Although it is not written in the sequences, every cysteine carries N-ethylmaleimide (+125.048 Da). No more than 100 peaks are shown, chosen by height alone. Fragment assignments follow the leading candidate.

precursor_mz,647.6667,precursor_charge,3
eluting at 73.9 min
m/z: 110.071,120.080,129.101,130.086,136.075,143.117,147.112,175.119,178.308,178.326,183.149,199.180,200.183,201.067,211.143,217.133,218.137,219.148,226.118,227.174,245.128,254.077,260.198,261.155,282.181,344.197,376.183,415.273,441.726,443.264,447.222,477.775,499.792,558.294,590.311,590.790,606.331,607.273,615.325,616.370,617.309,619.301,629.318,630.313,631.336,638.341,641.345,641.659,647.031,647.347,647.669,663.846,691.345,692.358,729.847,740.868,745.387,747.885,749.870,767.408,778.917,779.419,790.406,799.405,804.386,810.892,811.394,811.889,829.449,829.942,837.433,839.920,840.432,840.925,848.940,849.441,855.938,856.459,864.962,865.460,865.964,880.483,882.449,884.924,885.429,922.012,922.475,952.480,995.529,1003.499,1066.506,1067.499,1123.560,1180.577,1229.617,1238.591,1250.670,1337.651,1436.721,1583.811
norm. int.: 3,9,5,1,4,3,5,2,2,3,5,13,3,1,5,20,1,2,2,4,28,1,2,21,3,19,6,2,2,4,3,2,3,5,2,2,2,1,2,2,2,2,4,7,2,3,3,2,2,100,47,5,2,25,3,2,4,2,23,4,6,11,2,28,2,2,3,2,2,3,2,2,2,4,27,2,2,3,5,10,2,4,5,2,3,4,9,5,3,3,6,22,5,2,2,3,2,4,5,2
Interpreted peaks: 147.112 is y(1), 261.155 is y(2), 376.183 is y(3), 447.222 is y(4), 631.336 is y(6), 745.387 is y(7), 882.449 is y(8), 441.726 is y(8)^2, 995.529 is y(9), 1229.617 is y(11), 663.846 is y(12)^2, 692.358 is y(13)^2, 749.870 is y(14)^2, 848.940 is y(16)^2, 922.475 is y(17)^2, 245.128 is b(2), 344.197 is b(3), 443.264 is b(4), 558.294 is b(5), 615.325 is b(6), 799.405 is b(8), 691.345 is b(13)^2, 747.885 is b(14)^2, 840.925 is b(16)^2, 129.101 is y(1)-18, 130.086 is y(1)-17, 740.868 is y(14)-18^2, 790.406 is y(15)-18^2, 839.920 is y(16)-18^2, 217.133 is a(2), 415.273 is a(4), 641.659 is p-18^3, 647.669 is p^3, 110.071 is immonium H, 120.080 is immonium F, 218.137 is a(2) M+1, 849.441 is y(16)^2 M+1
Potential peptides:
1. PFVVDGPSFIHNALADNK (almost certain)
Precursor mass error: -0.5 ppm
Share of listed intensity explained: 51%
Neutral mass: 1939.978 Da
Stretches of unproven order: none

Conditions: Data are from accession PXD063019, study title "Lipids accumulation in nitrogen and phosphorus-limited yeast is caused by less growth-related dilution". The study covers Yarrowia lipolytica and Rhodotorula toruloides. Conditions of this sample: strain: IFO0880; material: cells; method: label-free data-dependent acquisition, Orbitrap Fusion Lumos. Protease: trypsin. Frag. method: HCD.